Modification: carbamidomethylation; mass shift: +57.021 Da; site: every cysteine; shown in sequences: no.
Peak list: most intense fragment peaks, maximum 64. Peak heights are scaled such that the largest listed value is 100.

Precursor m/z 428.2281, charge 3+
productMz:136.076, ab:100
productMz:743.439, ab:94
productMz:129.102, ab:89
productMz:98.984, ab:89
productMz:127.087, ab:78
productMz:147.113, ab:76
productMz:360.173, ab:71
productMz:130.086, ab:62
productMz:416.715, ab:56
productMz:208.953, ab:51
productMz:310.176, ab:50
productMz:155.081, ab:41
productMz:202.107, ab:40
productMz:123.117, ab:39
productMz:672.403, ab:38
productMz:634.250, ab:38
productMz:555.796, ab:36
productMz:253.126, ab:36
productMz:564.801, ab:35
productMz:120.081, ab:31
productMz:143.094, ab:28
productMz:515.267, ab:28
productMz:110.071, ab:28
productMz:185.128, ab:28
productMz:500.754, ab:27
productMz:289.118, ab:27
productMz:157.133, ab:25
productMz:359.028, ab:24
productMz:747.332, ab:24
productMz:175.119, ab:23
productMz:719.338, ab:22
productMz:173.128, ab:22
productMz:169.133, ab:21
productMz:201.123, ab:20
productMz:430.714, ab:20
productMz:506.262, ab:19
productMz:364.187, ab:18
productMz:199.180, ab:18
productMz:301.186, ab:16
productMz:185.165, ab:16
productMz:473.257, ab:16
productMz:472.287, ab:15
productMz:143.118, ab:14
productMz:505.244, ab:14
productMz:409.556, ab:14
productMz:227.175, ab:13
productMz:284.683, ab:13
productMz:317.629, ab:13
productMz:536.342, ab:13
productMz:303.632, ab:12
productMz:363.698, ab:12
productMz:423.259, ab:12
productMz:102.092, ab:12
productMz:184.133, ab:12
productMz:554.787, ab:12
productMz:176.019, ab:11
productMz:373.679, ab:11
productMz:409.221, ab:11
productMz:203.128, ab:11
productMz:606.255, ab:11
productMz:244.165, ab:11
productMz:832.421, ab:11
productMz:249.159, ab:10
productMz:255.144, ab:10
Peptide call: GPVGLDGLLIYK plus a calcium ion in place of two protons (+37.947 Da), site not determined - 90%
Organism: Acetivibrio thermocellus
Explained peaks: a2 at 127.087, y1-H2O at 129.102, y1-NH3 at 130.086, immonium Y at 136.076, y1 at 147.113, b2 at 155.081, y2 at 310.176, y11+++ at 409.221, y11+++ M+1 at 409.556, y3 at 423.259, y9-H2O++ at 506.262, y9++ at 515.267, y4 at 536.342, y10-H2O++ at 555.796, y10++ at 564.801, a7 at 606.255, b7 at 634.250, a8 at 719.338, b8 at 747.332

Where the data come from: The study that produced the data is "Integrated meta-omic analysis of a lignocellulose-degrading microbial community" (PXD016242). Conditions of this sample: organism: SEM1b microbial consortium (Ruminiclostridium thermocellum, Coprothermobacter proteolyticus, Methanothermobacter thermautotrophicus and others); material: cells from culture; medium: spruce cellulose medium; time: 13 h. Protein digestion was performed with trypsin. Instrument and fragmentation method: Q Exactive, HCD.